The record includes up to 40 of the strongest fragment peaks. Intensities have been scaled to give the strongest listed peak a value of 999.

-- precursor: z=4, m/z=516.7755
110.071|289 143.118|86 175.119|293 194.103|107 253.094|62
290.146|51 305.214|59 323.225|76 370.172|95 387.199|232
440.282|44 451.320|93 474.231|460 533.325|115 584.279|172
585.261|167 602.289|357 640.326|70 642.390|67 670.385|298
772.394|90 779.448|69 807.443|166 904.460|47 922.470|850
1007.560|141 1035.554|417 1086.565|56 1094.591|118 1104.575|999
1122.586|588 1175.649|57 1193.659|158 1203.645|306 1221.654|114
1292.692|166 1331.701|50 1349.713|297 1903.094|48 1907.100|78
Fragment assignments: 110.071 -> Imm-H, 175.119 -> y1, 194.103 -> y3++, 253.094 -> int(HD), 290.146 -> y2, 305.214 -> intact tag, 370.172 -> y3-NH3, 387.199 -> y3, 474.231 -> y4, 533.325 -> b2, 584.279 -> y5-H2O, 585.261 -> y5-NH3, 602.289 -> y5, 642.390 -> a3, 670.385 -> b3, 772.394 -> y7, 779.448 -> a4, 807.443 -> b4, 904.460 -> b5-H2O, 922.470 -> b5, 1007.560 -> a6, 1035.554 -> b6, 1094.591 -> a7, 1104.575 -> b7-H2O, 1122.586 -> b7, 1193.659 -> a8, 1203.645 -> b8-H2O, 1221.654 -> b8, 1292.692 -> b9, 1331.701 -> b10-H2O, 1349.713 -> b10
Best hit: [+304.2071]-VEHHDLSVAGLQSPDR
ID confidence: 99%
Modified residues: a TMTpro tag on the N-terminus | Calculated monoisotopic mass: 2063.0721 Da | Cleavages seen: 14 of 15 | Protein's organism: Rattus norvegicus | Neutral mass: 2063.073 Da | Order not fixed by the main ion series: V1-E2

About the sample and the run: Biological source: Rattus norvegicus. Sample details: material: hippocampus; time: aged (70 weeks old at start); tmt mix: ethanol gavage and water gavage rats; fraction: 16. The digest was prepared with trypsin. The spectra were recorded on Q Exactive HF.